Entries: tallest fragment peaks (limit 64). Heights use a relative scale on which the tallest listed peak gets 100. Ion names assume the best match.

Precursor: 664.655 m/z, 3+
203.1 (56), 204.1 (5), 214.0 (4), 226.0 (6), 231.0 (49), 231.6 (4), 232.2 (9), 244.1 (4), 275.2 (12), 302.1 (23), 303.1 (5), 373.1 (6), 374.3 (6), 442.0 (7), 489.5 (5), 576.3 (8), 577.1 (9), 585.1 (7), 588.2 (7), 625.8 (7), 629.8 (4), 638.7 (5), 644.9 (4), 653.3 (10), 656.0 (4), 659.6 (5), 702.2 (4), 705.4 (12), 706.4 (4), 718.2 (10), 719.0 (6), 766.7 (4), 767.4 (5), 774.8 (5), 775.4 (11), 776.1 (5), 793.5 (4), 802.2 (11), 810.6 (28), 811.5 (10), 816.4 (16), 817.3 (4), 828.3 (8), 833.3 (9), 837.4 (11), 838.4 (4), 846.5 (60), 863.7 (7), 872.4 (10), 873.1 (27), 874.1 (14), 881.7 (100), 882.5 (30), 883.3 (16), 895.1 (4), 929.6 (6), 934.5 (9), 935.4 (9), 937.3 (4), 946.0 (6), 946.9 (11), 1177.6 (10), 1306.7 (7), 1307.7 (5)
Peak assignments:
203.1: a2
231.0: b2
275.2: y2
302.1: b3
373.1: b4
374.3: y3
576.3: y5
705.4: y6
706.4: y6 isotope
718.2: y12++
774.8: y13++
810.6: y14++
816.4: y7-NH3
817.3: y7-NH3 isotope
833.3: y7
872.4: y16-H2O++
881.7: y16++
929.6: b9
934.5: y8
946.0: y17++
1177.6: y10
1306.7: y11
1307.7: y11 isotope
Possible peptides:
- TEAAANKENETQESDVKK (secure, 99%)
Cleavages seen: 15 of 17 | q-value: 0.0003 | Observed mass: 1990.943 Da | Residues whose order the peaks leave open: S14-D15

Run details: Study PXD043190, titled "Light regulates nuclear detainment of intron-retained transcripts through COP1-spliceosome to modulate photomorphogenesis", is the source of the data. Species sampled: Arabidopsis thaliana. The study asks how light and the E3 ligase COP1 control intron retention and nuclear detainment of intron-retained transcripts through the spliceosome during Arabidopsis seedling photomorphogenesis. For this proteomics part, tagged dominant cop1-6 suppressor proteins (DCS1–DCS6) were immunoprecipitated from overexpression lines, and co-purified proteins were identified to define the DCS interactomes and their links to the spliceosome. The sample: genotype: DCS5 overexpression (YFP tag); treatment: immunoprecipitation bait DCS5 (YFP tag). Digested with trypsin. Tandem mass spectra were obtained on Orbitrap Fusion by means of HCD fragmentation. Fragments were measured at unit resolution, so match them within 0.5 m/z.